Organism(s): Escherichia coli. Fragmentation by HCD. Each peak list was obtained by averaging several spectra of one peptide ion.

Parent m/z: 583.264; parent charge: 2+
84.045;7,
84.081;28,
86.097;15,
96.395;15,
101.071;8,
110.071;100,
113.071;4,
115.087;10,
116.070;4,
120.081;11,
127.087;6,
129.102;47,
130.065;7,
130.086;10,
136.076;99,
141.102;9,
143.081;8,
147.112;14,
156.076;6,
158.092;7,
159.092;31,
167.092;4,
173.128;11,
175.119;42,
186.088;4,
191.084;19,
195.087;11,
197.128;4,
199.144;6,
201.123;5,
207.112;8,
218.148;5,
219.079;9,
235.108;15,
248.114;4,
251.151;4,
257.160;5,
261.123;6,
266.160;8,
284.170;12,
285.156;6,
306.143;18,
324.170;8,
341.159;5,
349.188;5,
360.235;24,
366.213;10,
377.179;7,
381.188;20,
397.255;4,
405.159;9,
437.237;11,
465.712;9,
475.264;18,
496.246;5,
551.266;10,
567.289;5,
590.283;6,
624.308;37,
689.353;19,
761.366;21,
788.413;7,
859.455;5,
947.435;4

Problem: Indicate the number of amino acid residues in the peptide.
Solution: It has 10 residues.

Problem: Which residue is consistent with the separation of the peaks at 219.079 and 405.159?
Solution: Delta = 186.080; match: tryptophan (W) (residue mass 186.079).

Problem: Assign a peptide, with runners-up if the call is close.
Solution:
* M(ox)AWHGAGTYR, 0.99

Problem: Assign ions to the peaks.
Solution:
m/z 175.119: y1 +R
m/z 496.246: y4 +GTY
m/z 567.289: y5 +A
m/z 624.308: y6 +G
m/z 761.366: y7 +H
m/z 381.188: y7^2
m/z 219.079: b2 +M(ox)A
m/z 405.159: b3 +W
m/z 158.092: y1-17
m/z 465.712: y8-17^2
m/z 341.159: b3-64
m/z 191.084: a2
m/z 551.266: precursor-64^2
m/z 167.092: int(HG-28)
m/z 186.088: int(GAG)
m/z 195.087: int(HG)
m/z 110.071: immonium H
m/z 136.076: immonium Y
m/z 159.092: immonium W

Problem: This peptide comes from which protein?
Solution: Catalase-peroxidase (katG, P13029), residues 103 to 112.